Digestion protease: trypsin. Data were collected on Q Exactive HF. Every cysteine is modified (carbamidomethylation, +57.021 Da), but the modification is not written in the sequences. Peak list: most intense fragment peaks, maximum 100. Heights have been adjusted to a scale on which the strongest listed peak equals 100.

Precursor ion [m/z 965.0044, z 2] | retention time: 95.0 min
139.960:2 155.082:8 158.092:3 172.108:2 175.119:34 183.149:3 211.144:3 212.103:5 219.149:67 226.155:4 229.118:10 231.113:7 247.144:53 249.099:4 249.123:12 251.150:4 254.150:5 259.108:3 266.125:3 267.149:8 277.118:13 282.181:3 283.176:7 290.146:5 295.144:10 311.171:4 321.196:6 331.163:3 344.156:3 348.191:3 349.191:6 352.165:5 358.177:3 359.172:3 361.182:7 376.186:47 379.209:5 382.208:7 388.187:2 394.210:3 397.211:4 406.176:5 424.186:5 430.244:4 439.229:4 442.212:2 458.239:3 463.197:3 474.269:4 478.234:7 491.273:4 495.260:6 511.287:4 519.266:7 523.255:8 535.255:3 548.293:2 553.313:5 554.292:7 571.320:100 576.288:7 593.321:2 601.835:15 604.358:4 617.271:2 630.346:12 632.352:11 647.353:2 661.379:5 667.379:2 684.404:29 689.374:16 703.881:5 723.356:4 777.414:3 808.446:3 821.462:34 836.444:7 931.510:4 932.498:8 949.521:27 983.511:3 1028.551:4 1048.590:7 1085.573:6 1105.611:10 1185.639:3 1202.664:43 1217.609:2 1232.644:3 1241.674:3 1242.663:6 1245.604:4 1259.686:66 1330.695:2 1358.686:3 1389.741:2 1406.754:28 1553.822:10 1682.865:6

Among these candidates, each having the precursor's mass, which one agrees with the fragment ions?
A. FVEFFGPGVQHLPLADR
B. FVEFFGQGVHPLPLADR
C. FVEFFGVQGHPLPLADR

FVEFFGPGVQHLPLADR (A). Counting the matched b and y ions gives 25 for A, 20 for B and 20 for C.

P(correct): 0.99
Peak identities:
175.119	y1+
290.146	y2+
361.182	y3+
474.269	y4+
571.320	y5+
684.404	y6+
821.462	y7+
949.521	y8+
1048.590	y9+
1105.611	y10+
553.313	y10++
1202.664	y11+
601.835	y11++
1259.686	y12+
630.346	y12++
1406.754	y13+
703.881	y13++
1553.822	y14+
777.414	y14++
1682.865	y15+
247.144	b2+
376.186	b3+
523.255	b4+
1245.604	b11+
1358.686	b12+
158.092	y1-NH3+
344.156	y3-NH3+
554.292	y5-NH3+
667.379	y6-NH3+
931.510	y8-H2O+
932.498	y8-NH3+
1185.639	y11-NH3+
593.321	y11-NH3++
1241.674	y12-H2O+
1242.663	y12-NH3+
358.177	b3-H2O+
219.149	a2+
348.191	a3+
495.260	a4+
1217.609	a11+
1330.695	a12+
155.082	int GP
183.149	int LP-CO
211.144	int LP
212.103	int GPG
229.118	int VE
249.123	int EF-CO
251.150	int HL
254.150	int PGV
259.108	int EF-H2O
266.125	int QH
267.149	int FF-CO
277.118	int EF
282.181	int PLA
295.144	int FF
311.171	int GPGV
352.165	int FFG
359.172	int FGPG
379.209	int QHL
382.208	int PGVQ
397.211	int PLAD
406.176	int EFF-H2O
424.186	int EFF
519.266	int PGVQH
632.352	int PGVQHL